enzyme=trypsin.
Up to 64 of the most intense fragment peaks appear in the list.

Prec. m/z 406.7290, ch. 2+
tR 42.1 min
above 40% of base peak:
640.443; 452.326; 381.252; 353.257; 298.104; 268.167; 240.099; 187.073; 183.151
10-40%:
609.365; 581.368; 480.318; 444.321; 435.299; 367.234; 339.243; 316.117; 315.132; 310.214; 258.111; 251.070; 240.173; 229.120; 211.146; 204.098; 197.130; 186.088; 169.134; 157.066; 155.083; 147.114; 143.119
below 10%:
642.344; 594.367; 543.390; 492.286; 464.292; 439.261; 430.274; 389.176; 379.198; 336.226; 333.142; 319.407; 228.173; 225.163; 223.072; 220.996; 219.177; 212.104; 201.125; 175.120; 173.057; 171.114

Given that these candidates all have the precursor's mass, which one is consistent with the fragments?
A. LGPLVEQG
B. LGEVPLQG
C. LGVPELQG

Pick A, LGPLVEQG.

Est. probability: 0.95
Peak labels: 187.073 is y2-NH3, 268.167 is b3, 353.257 is a4, 381.252 is b4, 452.326 is a5, 186.088 is y2-H2O, 480.318 is b5, 204.098 is y2, 310.214 is int(PLV), 316.117 is y3-NH3, 315.132 is y3-H2O, 240.173 is a3, 581.368 is a6, 367.234 is int(GPLV), 143.119 is a2, 609.365 is b6, 439.261 is int(PLVE), 333.142 is y3, 171.114 is b2, 642.344 is y6